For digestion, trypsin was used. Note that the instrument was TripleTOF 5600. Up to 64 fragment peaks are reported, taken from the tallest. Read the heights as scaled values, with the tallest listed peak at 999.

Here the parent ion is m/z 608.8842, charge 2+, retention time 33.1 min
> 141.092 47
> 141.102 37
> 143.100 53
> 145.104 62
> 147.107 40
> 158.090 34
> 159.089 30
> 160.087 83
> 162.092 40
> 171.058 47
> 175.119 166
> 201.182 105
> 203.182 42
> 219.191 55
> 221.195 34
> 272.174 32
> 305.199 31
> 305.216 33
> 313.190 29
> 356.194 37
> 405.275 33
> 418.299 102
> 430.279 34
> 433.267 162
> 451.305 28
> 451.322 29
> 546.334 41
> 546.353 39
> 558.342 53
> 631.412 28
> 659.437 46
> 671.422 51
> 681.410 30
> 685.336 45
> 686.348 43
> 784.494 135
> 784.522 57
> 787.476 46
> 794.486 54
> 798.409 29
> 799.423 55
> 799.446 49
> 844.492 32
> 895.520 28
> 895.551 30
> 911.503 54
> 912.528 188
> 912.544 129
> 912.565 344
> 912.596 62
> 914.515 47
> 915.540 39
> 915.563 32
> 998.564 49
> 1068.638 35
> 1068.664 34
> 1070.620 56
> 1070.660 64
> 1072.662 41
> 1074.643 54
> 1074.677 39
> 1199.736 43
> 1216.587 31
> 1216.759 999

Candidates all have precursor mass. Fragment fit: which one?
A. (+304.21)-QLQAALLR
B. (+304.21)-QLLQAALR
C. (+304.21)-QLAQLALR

(B)

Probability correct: 99%
Assignments: 1216.759 -> precursor+; 175.119 -> y1+; 433.267 -> b1+; 784.494 -> y7+; 912.544 -> b6-NH3+; 558.342 -> y5+; 671.422 -> y6+; 659.437 -> b3+; 546.353 -> b2+; 158.090 -> y1-NH3+; 430.279 -> y4+; 405.275 -> a1+